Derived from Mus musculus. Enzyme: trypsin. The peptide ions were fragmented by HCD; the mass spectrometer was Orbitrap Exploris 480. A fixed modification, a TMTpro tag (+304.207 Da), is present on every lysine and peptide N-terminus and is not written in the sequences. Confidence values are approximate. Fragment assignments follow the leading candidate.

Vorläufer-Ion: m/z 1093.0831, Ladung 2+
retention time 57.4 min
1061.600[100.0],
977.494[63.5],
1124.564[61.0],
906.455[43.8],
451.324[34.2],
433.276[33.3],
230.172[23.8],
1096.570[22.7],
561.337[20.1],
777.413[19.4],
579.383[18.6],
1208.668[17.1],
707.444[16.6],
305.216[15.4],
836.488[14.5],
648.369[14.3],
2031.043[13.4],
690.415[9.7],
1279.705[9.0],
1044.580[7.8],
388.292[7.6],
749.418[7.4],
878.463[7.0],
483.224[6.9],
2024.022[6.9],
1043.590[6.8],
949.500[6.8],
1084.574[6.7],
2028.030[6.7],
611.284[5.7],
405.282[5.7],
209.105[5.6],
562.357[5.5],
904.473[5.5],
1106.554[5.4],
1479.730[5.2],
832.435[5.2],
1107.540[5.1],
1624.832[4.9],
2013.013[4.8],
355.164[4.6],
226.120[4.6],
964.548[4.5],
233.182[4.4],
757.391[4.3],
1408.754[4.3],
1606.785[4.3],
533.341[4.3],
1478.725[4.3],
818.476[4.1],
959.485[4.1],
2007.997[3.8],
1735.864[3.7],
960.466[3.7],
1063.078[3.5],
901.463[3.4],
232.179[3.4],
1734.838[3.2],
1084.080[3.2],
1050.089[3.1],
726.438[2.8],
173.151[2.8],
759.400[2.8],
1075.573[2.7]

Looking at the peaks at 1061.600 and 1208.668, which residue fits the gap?
Delta = 147.068; match: phenylalanine (F) (residue mass 147.068).

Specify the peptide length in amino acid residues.
Residue count: 13.

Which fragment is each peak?
| m/z | ion |
|---|---|
| 226.12 | PQ internal |
| 305.22 | intact tag |
| 355.16 | PQE internal |
| 405.28 | a1 |
| 433.28 | b1 |
| 451.32 | y1 |
| 483.22 | PQEQ internal |
| 533.34 | a2 |
| 561.34 | b2 |
| 562.36 | y2-NH3 |
| 579.38 | y2 |
| 611.28 | PQEQQ internal |
| 648.37 | b3 |
| 690.42 | y3-NH3 |
| 707.44 | y3 |
| 749.42 | a4 |
| 759.40 | b4-H2O |
| 777.41 | b4 |
| 818.48 | y4-H2O |
| 836.49 | y4 |
| 878.46 | a5 |
| 906.46 | b5 |
| 949.50 | a6 |
| 959.49 | b6-H2O |
| 960.47 | b6-NH3 |
| 964.55 | y5 |
| 977.49 | b6 |
| 1043.59 | y6-H2O |
| 1044.58 | y6-NH3 |
| 1061.60 | y6 |
| 1084.08 | precursor-H2O++ |
| 1084.57 | precursor-NH3++ |
| 1096.57 | a7 |
| 1106.55 | b7-H2O |
| 1107.54 | b7-NH3 |
| 1124.56 | b7 |
| 1208.67 | y7 |
| 1279.71 | y8 |
| 1408.75 | y9 |
| 1478.73 | b10 |
| 1479.73 | b10 13C |
| 1606.79 | b11 |
| 1624.83 | y11 |
| 1734.84 | b12 |
| 1735.86 | y12-NH3 |

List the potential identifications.
1) QQSEEAFPQEQQK (99%)

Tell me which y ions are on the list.
y1, y2, y3, y4, y5, y6, y7, y8, y9 and y11.

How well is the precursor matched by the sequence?
Calculated m/z: 1093.0727; error: +9.5 ppm.

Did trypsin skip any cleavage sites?
Count: 0.